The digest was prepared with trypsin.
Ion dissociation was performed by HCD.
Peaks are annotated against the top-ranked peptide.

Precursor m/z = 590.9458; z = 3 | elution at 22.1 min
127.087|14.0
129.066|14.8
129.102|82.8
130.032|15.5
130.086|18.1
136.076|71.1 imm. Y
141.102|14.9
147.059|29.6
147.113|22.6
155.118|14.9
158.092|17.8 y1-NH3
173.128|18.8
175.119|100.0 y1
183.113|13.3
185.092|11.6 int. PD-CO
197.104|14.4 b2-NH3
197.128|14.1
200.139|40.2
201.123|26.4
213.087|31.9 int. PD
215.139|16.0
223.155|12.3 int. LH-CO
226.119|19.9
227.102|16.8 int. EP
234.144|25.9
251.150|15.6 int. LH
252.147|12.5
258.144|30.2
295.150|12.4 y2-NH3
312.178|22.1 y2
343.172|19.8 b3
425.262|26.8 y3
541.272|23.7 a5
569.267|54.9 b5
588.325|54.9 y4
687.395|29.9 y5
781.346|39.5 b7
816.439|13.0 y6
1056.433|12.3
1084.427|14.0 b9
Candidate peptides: {"GREPEPDC(+71.04)EVYLHR": 0.90}
Molecular formula: C75H115N23O25S
Calculated mass: 1769.8155 Da
Mass error: +0.0 ppm
Neutral mass: 1769.816 Da
Order not fixed by the main ion series: G1-E3, P4-E5, P6-D7